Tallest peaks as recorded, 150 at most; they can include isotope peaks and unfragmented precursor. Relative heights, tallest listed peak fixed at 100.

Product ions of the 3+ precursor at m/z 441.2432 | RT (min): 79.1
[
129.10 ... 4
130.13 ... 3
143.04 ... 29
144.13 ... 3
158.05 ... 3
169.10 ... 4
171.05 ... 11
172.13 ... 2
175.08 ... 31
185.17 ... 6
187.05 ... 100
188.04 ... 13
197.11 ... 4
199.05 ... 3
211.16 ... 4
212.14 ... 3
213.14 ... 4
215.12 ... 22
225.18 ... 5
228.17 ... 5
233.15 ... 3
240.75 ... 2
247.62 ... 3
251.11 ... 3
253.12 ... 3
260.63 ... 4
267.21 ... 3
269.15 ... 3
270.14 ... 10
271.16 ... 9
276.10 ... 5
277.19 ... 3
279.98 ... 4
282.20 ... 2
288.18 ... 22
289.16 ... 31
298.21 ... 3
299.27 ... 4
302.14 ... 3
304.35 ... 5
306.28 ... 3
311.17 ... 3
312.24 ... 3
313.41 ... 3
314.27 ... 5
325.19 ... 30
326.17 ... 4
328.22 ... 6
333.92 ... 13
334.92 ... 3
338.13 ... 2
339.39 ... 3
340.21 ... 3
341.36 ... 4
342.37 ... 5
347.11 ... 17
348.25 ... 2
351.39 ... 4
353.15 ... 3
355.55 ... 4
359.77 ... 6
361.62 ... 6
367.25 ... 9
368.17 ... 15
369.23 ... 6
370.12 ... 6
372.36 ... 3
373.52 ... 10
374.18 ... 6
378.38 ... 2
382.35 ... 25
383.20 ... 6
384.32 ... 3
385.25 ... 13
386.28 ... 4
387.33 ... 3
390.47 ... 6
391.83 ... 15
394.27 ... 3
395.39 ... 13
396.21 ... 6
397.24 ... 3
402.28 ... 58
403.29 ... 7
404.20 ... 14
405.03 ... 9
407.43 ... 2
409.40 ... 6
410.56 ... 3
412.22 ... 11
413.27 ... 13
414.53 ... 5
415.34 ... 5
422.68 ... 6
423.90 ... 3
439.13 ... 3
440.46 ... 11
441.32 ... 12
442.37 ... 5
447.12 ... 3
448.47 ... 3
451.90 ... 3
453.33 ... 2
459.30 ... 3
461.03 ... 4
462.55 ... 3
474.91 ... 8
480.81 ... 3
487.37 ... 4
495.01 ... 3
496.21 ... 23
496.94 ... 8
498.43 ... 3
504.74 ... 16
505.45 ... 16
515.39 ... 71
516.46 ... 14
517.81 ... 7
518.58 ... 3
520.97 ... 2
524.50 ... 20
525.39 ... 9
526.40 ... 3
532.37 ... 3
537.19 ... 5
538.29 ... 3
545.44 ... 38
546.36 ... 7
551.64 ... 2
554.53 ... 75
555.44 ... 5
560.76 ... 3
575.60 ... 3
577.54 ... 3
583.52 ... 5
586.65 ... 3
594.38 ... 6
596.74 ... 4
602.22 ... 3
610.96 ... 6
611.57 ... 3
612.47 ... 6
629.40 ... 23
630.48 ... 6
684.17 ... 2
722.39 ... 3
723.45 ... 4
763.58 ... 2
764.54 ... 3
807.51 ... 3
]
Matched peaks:
175.08: y1
187.05: a2
215.12: b2
288.18: y2
314.27: b3
347.11: b6 2+
385.25: y3-NH3
386.28: y3-NH3 isotope
391.83: y6 2+
395.39: b7-H2O 2+
402.28: y3
403.29: y3 isotope
404.20: b7 2+
504.74: y8 2+
515.39: y4
516.46: y4 isotope
545.44: y9-H2O 2+
554.53: y9 2+
629.40: y5
630.48: y5 isotope
Top candidate: TLVLLDNLNLR with a calcium ion in place of two protons (+37.947 Da); the site is not settled
Confidence: fairly confident, 90%
Source protein: Dolichyl-diphosphooligosaccharide--protein glycosyltransferase non-catalytic subunit (DDOST, A0AC11CHD1); Species: Ovis aries

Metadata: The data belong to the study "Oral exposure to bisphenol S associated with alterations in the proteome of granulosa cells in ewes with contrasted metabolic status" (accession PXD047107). Biological source: Ovis aries. Experimental condition: strain: Ile-de-France; material: granulosa cells from preovulatory follicles; fraction: gel band 3. Protease for the digest: trypsin. Acquired on LTQ Orbitrap Velos. MS2 resolution: low (0.5 m/z tolerance).